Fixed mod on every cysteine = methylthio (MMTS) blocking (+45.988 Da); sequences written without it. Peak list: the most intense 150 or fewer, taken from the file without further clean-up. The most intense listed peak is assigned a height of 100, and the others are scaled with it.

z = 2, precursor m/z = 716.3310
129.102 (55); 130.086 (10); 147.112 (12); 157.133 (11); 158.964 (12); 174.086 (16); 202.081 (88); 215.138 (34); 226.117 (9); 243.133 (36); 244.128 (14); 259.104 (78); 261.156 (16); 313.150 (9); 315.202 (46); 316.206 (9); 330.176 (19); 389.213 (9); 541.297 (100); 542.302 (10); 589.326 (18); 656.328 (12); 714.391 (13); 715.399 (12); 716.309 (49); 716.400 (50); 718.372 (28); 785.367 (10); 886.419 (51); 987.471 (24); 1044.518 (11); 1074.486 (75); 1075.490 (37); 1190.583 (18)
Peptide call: NSGVSTTEDPEPAK
Posterior probability: 0.99
Monoisotopic mass: 1430.6525 Da; Error: -3.5 ppm; Taxon: Saccharomyces cerevisiae; Residues the ladder does not order: N1-S2, P10-E11, P12-A13
Assignments: y1-H2O 129.102, y1-NH3 130.086, y1 147.112, a2 174.086, b2 202.081, SGV-H2O internal 226.117, SGV internal 244.128, b3 259.104, y3 315.202, y3 M+1 316.206, y5 541.297, y5 M+1 542.302, y6 656.328, y7 785.367, y8 886.419, y9 987.471, y10 1074.486, y10 M+1 1075.490

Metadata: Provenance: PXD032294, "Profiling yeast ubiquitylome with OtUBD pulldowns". Sample from Saccharomyces cerevisiae. The sample: material: whole cell lysate, affinity pulldown eluate; medium: YPD; time: mid-exponential phase. Digestion protease: trypsin. Data acquired on Q Exactive.